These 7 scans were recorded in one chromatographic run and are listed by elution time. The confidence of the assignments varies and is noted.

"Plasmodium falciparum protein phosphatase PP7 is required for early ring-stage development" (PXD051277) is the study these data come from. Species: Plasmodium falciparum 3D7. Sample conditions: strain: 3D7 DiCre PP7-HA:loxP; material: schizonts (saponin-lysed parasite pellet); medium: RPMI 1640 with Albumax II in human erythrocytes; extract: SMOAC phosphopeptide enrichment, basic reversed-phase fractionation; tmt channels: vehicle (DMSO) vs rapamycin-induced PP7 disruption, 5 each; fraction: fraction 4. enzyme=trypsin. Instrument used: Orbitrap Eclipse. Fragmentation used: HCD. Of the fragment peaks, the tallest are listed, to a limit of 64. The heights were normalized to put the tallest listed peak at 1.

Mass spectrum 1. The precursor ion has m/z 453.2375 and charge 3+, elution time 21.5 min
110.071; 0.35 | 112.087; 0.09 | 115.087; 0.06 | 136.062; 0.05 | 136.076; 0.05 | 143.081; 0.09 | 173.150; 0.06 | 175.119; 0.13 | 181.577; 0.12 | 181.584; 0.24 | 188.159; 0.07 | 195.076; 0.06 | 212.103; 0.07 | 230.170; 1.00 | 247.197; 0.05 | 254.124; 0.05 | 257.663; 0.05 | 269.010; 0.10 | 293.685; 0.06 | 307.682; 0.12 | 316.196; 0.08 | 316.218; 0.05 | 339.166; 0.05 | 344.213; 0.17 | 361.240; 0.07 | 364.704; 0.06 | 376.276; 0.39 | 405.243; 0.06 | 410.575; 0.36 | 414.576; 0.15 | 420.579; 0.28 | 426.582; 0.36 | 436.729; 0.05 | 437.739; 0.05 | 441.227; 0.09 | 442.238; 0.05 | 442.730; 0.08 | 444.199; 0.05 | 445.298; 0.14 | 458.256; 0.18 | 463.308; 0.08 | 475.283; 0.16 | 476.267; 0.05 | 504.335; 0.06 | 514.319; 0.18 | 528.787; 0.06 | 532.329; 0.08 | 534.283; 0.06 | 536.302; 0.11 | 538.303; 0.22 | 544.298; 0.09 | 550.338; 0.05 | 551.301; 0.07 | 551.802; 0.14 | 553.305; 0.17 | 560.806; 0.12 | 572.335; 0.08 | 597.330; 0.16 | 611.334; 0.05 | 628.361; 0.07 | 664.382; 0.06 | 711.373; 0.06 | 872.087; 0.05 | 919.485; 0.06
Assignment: (+229.16)-NNRNS(+79.97)SK(+229.16) (confidence 50%) / (+229.16)-NNRNSS(+79.97)K(+229.16) (confidence 50%)
Positional isomers that this scan does not fully resolve.
Fragment assignments, taking the likeliest candidate: Imm-R-NH3 = 112.087, intact tag = 230.170, b3^2 = 307.682, a1 = 316.218, b1 = 344.213, b4^2 = 364.704, y1 = 376.276, precursor-H3PO4^3 = 420.579, b2-NH3 = 441.227, b6-H3PO4^2 = 442.730, y2-H2O = 445.298, b2 = 458.256, y2 = 463.308, y3-H3PO4 = 532.329, b3-NH3 = 597.330, b4-NH3 = 711.373

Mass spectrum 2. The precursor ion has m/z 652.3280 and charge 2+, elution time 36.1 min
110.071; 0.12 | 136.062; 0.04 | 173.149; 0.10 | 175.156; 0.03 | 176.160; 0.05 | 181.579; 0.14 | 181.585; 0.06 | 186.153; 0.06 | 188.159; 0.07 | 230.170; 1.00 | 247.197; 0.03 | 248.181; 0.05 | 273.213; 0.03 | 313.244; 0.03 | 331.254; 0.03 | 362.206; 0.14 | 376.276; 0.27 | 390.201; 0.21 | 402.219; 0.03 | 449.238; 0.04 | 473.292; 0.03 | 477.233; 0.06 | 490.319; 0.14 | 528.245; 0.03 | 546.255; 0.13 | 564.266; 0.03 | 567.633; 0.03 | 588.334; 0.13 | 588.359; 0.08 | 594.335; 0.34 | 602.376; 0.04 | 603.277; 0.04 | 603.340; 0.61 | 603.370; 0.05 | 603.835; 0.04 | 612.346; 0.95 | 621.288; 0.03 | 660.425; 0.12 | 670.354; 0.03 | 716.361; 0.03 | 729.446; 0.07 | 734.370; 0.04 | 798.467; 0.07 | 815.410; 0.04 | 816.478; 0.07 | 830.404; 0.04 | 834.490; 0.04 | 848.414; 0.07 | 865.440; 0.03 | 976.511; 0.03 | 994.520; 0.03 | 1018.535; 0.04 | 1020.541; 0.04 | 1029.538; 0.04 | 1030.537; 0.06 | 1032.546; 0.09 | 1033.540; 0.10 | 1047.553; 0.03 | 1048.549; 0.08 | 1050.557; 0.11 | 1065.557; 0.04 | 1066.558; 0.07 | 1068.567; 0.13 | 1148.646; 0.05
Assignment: (+229.16)-C(+57.02)SS(+79.97)GINK(+229.16) (confidence 99%)
Chemical formula: C45[13C]8H93N12[15N]2O19PS
Error: +0.4 ppm
Bonds covered: 5 of 6
Fragment assignments: intact tag = 230.170, a1 = 362.206, y1 = 376.276, b1 = 390.201, a2 = 449.238, y2-NH3 = 473.292, b2 = 477.233, y2 = 490.319, b3-H3PO4 = 546.255, b4-H3PO4 = 603.277, precursor-H3PO4^2 = 603.340, y4 = 660.425, b5-H3PO4 = 716.361, y5-H3PO4 = 729.446, y6-H3PO4 = 816.478, b6-H3PO4 = 830.404

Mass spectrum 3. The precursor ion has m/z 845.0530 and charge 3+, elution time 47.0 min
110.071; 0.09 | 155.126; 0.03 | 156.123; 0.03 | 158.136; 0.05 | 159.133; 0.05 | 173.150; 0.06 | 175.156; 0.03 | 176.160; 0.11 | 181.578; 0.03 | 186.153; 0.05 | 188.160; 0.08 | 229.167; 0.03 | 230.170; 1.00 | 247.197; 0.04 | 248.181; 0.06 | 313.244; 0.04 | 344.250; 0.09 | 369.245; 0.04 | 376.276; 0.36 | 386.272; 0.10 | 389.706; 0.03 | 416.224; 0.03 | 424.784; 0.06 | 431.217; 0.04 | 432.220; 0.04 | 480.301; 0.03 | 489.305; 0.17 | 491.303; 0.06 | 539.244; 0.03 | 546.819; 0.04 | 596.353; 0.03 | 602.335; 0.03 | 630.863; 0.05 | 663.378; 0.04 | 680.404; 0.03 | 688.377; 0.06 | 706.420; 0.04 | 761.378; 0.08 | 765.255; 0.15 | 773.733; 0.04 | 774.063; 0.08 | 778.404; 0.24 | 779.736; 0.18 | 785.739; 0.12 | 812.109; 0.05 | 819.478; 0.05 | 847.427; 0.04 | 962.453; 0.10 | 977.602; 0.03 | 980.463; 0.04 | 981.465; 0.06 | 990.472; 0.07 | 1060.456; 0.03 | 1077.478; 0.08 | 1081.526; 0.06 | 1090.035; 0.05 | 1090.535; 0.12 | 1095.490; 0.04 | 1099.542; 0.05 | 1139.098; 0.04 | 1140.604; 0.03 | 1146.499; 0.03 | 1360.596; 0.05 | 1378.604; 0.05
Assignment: (+229.16)-RYNDS(+79.97)DDS(+79.97)VDEK(+229.16)DK(+229.16) (confidence 99%)
Chemical formula: C91[13C]12H166N23[15N]3O43P2
Error: -0.8 ppm
Bonds covered: 9 of 13
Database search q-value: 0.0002
Fragment assignments: intact tag = 230.170, y1 = 376.276, b1 = 386.272, b4^2 = 389.706, y3^2 = 424.784, y4-H2O^2 = 480.301, y4^2 = 489.305, y2 = 491.303, b7-H3PO4^2 = 539.244, y5^2 = 546.819, y6^2 = 596.353, int DEK(+229.16) = 602.335, y7-H3PO4^2 = 630.863, b3 = 663.378, y8-H3PO4^2 = 688.377, b4-NH3 = 761.378, b4 = 778.404, b5-H3PO4 = 847.427, b6-H3PO4 = 962.453, y4 = 977.602, b7-H3PO4 = 1077.478

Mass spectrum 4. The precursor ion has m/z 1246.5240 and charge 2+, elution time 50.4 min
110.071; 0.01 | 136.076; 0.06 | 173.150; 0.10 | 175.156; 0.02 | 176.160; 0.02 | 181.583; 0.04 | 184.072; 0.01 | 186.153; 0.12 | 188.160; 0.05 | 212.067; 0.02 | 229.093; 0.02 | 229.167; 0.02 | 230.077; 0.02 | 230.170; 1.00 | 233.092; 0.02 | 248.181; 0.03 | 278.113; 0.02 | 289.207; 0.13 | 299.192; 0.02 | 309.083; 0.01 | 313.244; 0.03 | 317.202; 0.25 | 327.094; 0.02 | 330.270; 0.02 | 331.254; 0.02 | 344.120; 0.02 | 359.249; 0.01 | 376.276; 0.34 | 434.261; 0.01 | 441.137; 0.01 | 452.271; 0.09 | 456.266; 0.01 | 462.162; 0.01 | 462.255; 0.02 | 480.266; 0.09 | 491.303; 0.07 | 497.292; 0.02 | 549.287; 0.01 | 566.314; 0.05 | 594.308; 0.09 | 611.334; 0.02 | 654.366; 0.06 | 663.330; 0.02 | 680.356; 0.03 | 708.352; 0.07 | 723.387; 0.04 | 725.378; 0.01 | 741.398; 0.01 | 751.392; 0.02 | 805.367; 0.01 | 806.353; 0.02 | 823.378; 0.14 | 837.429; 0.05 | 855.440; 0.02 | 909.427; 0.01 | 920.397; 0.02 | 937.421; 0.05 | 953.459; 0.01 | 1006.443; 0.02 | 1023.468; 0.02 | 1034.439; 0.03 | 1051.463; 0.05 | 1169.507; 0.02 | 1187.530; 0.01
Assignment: (+229.16)-SYNNDNNY(+79.97)NNDNSYDK(+229.16) (confidence 85%) / (+229.16)-SYNNDNNYNNDNS(+79.97)YDK(+229.16) (confidence 15%)
Positional isomers that this scan does not fully resolve.
Chemical formula: C95[13C]8H149N26[15N]2O42P
Error: +0.1 ppm
Bonds covered: 12 of 15
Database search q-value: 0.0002
Fragment assignments, taking the likeliest candidate: Imm-Y = 136.076, int NN = 229.093, int ND = 230.077, intact tag = 230.170, int YN = 278.113, a1 = 289.207, b1 = 317.202, int NND = 344.120, y1-NH3 = 359.249, y1 = 376.276, a2 = 452.271, b2-H2O = 462.255, b2 = 480.266, y2 = 491.303, a3 = 566.314, b3 = 594.308, y3 = 654.366, a4 = 680.356, b4 = 708.352, y4-H2O = 723.387, y4 = 741.398, b5-H2O = 805.367, b5-NH3 = 806.353, b5 = 823.378, y5-H2O = 837.429, y5 = 855.440, a6 = 909.427, b6-NH3 = 920.397, b6 = 937.421, a7 = 1023.468, b7-NH3 = 1034.439, b7 = 1051.463

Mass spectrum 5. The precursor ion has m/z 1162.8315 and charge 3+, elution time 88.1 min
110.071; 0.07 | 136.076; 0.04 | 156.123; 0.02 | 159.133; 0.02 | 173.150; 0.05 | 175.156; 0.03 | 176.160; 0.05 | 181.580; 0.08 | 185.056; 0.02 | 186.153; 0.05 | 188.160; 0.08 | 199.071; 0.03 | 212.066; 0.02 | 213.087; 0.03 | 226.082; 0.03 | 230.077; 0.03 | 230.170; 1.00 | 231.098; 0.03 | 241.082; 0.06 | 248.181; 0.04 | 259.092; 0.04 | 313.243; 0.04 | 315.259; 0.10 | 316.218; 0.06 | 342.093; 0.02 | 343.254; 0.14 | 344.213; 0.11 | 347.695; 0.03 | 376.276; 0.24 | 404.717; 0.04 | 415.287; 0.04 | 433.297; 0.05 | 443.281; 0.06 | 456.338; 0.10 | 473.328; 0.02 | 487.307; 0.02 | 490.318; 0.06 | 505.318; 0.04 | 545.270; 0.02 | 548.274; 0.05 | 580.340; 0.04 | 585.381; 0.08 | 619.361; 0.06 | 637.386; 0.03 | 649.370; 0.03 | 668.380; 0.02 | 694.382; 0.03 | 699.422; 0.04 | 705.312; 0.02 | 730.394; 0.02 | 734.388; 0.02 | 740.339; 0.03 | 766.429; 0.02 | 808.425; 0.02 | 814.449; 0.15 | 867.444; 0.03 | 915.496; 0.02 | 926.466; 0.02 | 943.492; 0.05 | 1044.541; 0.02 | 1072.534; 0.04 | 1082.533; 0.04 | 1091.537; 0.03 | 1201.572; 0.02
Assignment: (+229.16)-NVHNNISDEEDIYNNS(+79.97)S(+79.97)EEQEFNK(+229.16) (confidence 20%) / (+229.16)-NVHNNISDEEDIY(+79.97)NNSS(+79.97)EEQEFNK(+229.16) (confidence 15%) / (+229.16)-NVHNNISDEEDIY(+79.97)NNS(+79.97)SEEQEFNK(+229.16) (confidence 15%) / (+229.16)-NVHNNIS(+79.97)DEEDIYNNS(+79.97)SEEQEFNK(+229.16) (confidence 15%)
Positional isomers that this scan does not fully resolve.
Fragment assignments, taking the likeliest candidate: Imm-H = 110.071, Imm-Y = 136.076, intact tag = 230.170, a1 = 316.218, b1 = 344.213, b4^2 = 347.695, y1 = 376.276, b5^2 = 404.717, a2 = 415.287, b2 = 443.281, y2 = 490.318, b3 = 580.340, y3 = 637.386, b4 = 694.382, y4 = 766.429, b5 = 808.425

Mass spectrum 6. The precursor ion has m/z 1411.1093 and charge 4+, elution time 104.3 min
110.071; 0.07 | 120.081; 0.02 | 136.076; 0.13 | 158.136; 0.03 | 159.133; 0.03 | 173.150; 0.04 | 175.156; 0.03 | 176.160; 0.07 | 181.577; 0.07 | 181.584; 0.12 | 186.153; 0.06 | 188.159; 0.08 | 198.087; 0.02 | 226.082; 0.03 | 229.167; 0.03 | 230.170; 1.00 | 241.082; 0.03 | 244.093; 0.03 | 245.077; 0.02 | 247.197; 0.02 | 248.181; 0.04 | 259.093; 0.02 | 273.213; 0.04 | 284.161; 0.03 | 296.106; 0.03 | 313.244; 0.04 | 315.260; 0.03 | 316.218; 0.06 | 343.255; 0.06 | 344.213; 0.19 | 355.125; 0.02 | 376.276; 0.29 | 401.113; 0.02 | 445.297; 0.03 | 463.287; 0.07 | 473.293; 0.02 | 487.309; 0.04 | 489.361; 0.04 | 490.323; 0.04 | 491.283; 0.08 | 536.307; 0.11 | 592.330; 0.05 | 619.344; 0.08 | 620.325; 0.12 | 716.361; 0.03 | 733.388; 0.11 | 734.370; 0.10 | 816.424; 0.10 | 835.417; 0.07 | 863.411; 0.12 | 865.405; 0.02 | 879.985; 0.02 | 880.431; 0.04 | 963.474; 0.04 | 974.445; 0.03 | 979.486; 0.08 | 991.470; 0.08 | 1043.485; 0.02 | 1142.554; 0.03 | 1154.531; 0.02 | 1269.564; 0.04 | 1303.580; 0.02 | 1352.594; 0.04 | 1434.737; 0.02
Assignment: (+229.16)-NFENEQYDT(+79.97)IELEDK(+229.16)DEK(+229.16)AENEEDEEEEC(+57.02)YYM(+15.99)NM(+15.99)C(+57.02)K(+229.16) (confidence 30%) / (+229.16)-NFENEQYDTIELEDK(+229.16)DEK(+229.16)AENEEDEEEEC(+57.02)Y(+79.97)YM(+15.99)NM(+15.99)C(+57.02)K(+229.16) (confidence 30%) / (+229.16)-NFENEQYDTIELEDK(+229.16)DEK(+229.16)AENEEDEEEEC(+57.02)YY(+79.97)M(+15.99)NM(+15.99)C(+57.02)K(+229.16) (confidence 30%)
Positional isomers that this scan does not fully resolve.
Fragment assignments, taking the likeliest candidate: Imm-F = 120.081, Imm-Y = 136.076, intact tag = 230.170, a1 = 316.218, b1 = 344.213, y1 = 376.276, a2 = 463.287, b2 = 491.283, y2 = 536.307, a3 = 592.330, y3-CH4SO = 619.344, b3 = 620.325, b4-H2O = 716.361, y4-CH4SO = 733.388, b4 = 734.370, a5 = 835.417, b5 = 863.411, a6 = 963.474, b6-NH3 = 974.445, b6 = 991.470, y6-CH4SO = 1043.485, b7 = 1154.531, b8 = 1269.564, b9-H3PO4 = 1352.594

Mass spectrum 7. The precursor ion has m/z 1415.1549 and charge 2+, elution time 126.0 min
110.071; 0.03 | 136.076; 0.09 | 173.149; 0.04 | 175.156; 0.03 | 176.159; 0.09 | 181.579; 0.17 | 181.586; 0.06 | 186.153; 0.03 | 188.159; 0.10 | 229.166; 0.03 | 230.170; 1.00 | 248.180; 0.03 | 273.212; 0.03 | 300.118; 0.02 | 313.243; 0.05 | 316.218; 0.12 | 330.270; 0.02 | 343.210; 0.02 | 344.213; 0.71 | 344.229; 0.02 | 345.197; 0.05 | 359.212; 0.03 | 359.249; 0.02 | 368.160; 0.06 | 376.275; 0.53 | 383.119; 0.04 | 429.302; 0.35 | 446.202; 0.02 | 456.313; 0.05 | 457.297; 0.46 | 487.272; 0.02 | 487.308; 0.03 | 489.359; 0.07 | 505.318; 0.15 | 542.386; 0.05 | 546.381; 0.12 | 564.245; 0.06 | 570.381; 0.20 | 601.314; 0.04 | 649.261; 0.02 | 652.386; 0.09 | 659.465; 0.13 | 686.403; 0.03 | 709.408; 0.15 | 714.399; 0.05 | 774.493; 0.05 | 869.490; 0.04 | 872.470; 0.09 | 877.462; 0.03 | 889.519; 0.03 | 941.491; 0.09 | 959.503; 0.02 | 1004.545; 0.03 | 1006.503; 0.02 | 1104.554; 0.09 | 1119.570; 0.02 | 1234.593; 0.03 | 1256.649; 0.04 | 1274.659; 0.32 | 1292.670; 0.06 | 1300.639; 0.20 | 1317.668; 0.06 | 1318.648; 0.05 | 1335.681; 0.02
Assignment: (+229.16)-NILPSDS(+79.97)SEDLDDDDDDLGLK(+229.16) (confidence 60%) / (+229.16)-NILPSDSS(+79.97)EDLDDDDDDLGLK(+229.16) (confidence 30%) / (+229.16)-NILPS(+79.97)DSSEDLDDDDDDLGLK(+229.16) (confidence 5%)
Positional isomers that this scan does not fully resolve.
Fragment assignments, taking the likeliest candidate: intact tag = 230.170, int PSD = 300.118, a1 = 316.218, b1 = 344.213, y1-NH3 = 359.249, y1 = 376.275, a2 = 429.302, b2 = 457.297, y2 = 489.359, a3 = 542.386, y3 = 546.381, b3 = 570.381, y4 = 659.465, y5 = 774.493, b6 = 869.490, y6 = 889.519, y7 = 1004.545, y8 = 1119.570, y9 = 1234.593